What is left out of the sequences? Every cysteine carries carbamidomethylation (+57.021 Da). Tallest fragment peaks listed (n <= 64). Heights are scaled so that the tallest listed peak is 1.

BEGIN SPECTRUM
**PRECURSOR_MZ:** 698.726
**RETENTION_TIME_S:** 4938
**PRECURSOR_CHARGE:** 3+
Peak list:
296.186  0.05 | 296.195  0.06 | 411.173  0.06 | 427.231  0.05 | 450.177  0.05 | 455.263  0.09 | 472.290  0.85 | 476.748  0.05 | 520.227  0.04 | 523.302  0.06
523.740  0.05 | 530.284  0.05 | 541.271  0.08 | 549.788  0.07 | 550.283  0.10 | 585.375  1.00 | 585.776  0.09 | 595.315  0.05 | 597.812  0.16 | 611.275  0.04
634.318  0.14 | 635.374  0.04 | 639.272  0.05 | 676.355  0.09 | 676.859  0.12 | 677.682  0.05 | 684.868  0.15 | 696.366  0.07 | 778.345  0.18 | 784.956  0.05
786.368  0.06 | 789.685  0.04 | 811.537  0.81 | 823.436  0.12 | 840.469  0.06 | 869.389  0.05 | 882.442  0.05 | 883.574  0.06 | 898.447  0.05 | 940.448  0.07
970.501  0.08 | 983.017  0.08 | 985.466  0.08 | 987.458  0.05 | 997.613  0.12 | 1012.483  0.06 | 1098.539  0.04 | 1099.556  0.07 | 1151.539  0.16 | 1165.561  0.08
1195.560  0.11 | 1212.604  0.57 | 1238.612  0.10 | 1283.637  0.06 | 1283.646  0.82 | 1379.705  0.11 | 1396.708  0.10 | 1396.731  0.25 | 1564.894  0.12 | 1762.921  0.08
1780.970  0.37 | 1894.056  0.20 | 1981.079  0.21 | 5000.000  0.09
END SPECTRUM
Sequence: LSITDGHVFQNALILPSLR - almost certain, 99%
Mods: none
Elemental formula: C95H156N26O27
Monoisotopic mass: 2093.1633 Da
Intensity explained: 57%
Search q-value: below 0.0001
Marked peaks:
* 472.290 = y4
* 585.375 = y5
* 811.537 = y7
* 1564.894 = y14
* 840.469 = y15++
* 1780.970 = y16
* 1894.056 = y17
* 1981.079 = y18
* 530.284 = b5
* 823.436 = b8
* 970.501 = b9
* 549.788 = b10++
* 1212.604 = b11
* 1283.637 = b12
* 1396.731 = b13
* 455.263 = y4-NH3
* 296.195 = b3-H2O
* 476.748 = b9-H2O++
* 541.271 = b10-NH3++
* 1195.560 = b11-NH3
* 1379.705 = b13-NH3
* 427.231 = int. QNAL

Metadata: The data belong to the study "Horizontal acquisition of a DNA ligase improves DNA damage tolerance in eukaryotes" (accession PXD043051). The sample is from Adineta vaga. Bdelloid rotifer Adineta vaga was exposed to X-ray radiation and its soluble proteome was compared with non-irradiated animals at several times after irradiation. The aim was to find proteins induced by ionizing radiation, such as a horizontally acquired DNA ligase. Conditions of this sample: material: whole animal soluble protein extract. The protein sample was treated with trypsin for digestion. Acquired on timsTOF Pro.